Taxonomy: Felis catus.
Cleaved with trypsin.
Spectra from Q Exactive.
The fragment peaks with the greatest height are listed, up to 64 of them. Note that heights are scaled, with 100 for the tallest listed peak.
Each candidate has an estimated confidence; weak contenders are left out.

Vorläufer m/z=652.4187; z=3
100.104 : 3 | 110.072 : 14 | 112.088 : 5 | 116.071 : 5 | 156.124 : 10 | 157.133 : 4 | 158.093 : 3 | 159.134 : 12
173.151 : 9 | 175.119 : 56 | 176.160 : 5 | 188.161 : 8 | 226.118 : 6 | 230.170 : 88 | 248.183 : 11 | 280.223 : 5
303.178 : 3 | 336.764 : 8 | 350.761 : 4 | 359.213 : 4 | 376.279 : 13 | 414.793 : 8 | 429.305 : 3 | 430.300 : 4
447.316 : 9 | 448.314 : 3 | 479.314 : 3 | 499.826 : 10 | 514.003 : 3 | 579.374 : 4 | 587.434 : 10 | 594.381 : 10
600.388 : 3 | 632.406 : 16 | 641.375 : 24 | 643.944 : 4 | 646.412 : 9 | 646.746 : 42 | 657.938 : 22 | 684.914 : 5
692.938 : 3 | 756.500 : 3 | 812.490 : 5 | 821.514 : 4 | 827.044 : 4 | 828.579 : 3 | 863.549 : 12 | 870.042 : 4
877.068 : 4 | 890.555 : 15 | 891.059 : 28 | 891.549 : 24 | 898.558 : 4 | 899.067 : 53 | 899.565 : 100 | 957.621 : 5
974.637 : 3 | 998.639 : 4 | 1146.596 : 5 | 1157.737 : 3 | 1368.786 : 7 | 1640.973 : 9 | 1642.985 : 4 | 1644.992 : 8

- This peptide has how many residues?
  The peptide is 10 residues long.

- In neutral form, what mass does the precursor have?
  It is 1954.234 Da, since (m/z − 1.00728) × 3 gives that value.

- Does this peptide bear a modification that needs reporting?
  Yes. On the peptide: a TMT 6/10/11-plex tag on the N-terminus, a TMT 6/10/11-plex tag on K1 and a TMT 6/10/11-plex tag on K5.

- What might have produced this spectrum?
  [+229.1629]-K[+229.1629]LQEK[+229.1629]PQIQR
Certainty: 0.99
Competing matches: none close

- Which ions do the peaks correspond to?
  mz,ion
112.088,imm(R-NH3)
158.093,y1-NH3
175.119,y1
230.170,cleaved tag
303.178,y2
350.761,b2^2+
414.793,b3^2+
479.314,b4^2+
499.826,y6^2+
587.434,b1
641.375,y5
646.412,p-H2O^3+
646.746,p-NH3^3+
657.938,b5^2+
684.914,y9^2+
827.044,b8^2+
828.579,b3
891.059,b9^2+
957.621,b4
998.639,y6

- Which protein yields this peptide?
  Pregnancy zone protein-like (PZP, A0ABI7YCX2), residues 1407 to 1416.

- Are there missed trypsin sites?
  1 altogether: after K1.

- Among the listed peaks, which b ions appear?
  b1, b2, b3, b4, b5, b8 and b9.

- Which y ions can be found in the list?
  y1, y2, y5, y6 and y9.